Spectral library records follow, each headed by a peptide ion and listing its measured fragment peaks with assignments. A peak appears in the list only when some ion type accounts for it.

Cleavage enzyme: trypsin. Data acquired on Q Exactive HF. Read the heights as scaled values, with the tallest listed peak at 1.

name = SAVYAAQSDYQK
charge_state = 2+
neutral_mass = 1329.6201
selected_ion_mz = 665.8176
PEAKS
1073.4880/0.23 y9
910.4240/0.23 y8
640.2908/0.28 y5
438.2342/0.40 y3
258.1445/0.57 b3
240.1339/0.25 b3-H2O
200.1028/0.15 internal-AQ
159.0764/0.62 b2
147.1128/0.16 y1
136.0757/1.00 immonium Y
131.0813/0.43 a2
129.1023/0.72 y1-H2O
$$$$
Posterior probability: 0.99

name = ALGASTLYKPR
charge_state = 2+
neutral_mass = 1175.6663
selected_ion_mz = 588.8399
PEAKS
992.5513/0.81 y9
864.4968/0.56 y7
777.4623/0.27 y6
676.4133/0.36 y5
563.3325/0.45 y4
400.2649/0.21 y3
272.1715/0.29 y2
242.1504/0.49 b3
185.1286/0.38 b2
175.1197/0.42 y1
157.1336/1.00 a2
136.0758/0.73 immonium Y
$$$$
Posterior probability: 0.99